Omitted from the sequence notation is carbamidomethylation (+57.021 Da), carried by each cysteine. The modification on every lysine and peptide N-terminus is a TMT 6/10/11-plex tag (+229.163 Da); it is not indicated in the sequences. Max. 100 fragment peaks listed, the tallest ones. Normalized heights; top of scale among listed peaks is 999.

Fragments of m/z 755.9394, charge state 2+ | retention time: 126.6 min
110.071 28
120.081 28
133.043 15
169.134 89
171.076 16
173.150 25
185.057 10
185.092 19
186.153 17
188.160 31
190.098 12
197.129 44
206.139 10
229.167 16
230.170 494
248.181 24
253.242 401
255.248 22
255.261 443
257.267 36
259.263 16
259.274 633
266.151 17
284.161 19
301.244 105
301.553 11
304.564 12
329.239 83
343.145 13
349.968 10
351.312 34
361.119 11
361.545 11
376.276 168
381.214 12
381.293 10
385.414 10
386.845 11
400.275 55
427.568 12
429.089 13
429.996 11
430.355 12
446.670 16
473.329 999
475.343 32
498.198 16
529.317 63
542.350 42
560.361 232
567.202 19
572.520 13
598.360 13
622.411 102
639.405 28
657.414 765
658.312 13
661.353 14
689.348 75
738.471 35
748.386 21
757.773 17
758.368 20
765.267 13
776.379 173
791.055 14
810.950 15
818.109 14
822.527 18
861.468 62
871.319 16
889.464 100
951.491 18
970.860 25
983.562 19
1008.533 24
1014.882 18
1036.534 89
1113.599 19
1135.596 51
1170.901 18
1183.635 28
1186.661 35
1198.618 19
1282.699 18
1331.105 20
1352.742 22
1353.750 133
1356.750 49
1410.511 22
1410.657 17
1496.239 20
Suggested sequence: VAECSIFVK - very high, 99%
PTMs: only the fixed ones | Monoisotopic mass: 1509.8631 Da | Bonds covered: 8 of 8 | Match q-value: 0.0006 | Source protein: Speckle targeted PIP5K1A-regulated poly(A) polymerase (MGAL_10B014408, A0A8B6EVB3) | Residues: 50-58 | Protein's organism: Mytilus galloprovincialis | Measured neutral mass: 1509.864 Da
Interpreted peaks: [(376.276, "y1"), (475.343, "y2"), (622.411, "y3"), (822.527, "y5"), (329.239, "b1"), (400.275, "b2"), (529.317, "b3"), (689.348, "b4"), (776.379, "b5"), (889.464, "b6"), (1036.534, "b7"), (1135.596, "b8"), (758.368, "b5-H2O"), (301.244, "a1"), (661.353, "a4"), (748.386, "a5"), (861.468, "a6"), (1008.533, "a7"), (120.081, "imm F"), (133.043, "imm C(cam)"), (230.170, "cleaved tag")]

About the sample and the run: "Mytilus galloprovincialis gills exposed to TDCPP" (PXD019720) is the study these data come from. Source species: Mytilus galloprovincialis. Conditions of this sample: run type: fraction series; material: gills; mixed conditions: control, solvent control (acetone) and TDCPP 10 µg/L at 7 and 28 days; extract: high pH reversed-phase peptide fraction; fraction: fraction 6. Digestion protease: trypsin. Instrument: LTQ Orbitrap Elite.